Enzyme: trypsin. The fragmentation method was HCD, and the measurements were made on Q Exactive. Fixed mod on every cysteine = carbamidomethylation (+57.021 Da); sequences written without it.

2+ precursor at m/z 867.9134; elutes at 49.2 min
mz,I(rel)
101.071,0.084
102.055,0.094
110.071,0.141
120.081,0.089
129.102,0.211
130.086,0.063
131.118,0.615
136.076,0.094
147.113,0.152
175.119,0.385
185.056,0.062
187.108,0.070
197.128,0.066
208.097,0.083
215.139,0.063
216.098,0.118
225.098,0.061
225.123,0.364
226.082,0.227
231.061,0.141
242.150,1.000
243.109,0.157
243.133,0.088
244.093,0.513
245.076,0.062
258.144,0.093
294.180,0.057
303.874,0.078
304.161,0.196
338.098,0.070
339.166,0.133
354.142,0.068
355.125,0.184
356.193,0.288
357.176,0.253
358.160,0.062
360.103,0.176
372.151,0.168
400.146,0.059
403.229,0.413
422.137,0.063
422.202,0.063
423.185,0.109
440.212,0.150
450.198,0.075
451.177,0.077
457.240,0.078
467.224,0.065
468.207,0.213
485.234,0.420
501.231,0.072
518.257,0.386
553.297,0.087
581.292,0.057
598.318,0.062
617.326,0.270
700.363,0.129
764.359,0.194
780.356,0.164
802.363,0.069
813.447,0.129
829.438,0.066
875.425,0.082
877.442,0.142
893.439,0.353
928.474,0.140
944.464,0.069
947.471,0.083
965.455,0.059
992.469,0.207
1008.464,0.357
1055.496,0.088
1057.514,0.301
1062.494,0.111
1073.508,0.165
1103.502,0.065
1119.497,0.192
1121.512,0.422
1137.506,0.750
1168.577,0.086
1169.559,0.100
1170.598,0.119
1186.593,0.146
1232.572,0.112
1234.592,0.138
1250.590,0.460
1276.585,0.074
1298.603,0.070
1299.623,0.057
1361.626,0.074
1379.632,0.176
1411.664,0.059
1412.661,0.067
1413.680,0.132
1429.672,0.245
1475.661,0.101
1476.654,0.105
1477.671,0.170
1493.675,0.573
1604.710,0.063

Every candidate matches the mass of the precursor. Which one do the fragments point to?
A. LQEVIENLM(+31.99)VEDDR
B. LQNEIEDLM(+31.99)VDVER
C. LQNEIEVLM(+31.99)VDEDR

Pick B, LQNEIEDLM(+31.99)VDVER.

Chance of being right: 0.90
Peak labels:
* 175.12 = y1
* 304.16 = y2
* 403.23 = y3
* 518.26 = y4
* 617.33 = y5
* 780.36 = y6
* 893.44 = y7
* 1008.46 = y8
* 1137.51 = y9
* 1250.59 = y10
* 1379.63 = y11
* 1493.68 = y12
* 242.15 = b2
* 356.19 = b3
* 485.23 = b4
* 598.32 = b5
* 501.23 = y4-17
* 875.43 = y7-18
* 1119.50 = y9-18
* 1232.57 = y10-18
* 1361.63 = y11-18
* 1475.66 = y12-18
* 1476.65 = y12-17
* 1604.71 = y13-17
* 802.36 = y13-18^2+
* 225.12 = b2-17
* 339.17 = b3-17
* 467.22 = b4-18
* 468.21 = b4-17
* 581.29 = b5-17
* 457.24 = a4
* 215.14 = internal EI-28
* 216.10 = internal NE-28
* 226.08 = internal NE-18
* 243.11 = internal QN
* 243.13 = internal EI
* 244.09 = internal NE
* 245.08 = internal ED
* 354.14 = internal QNE-18
* 357.18 = internal NEI
* 358.16 = internal IED
* 372.15 = internal QNE
* 101.07 = immonium Q
* 102.06 = immonium E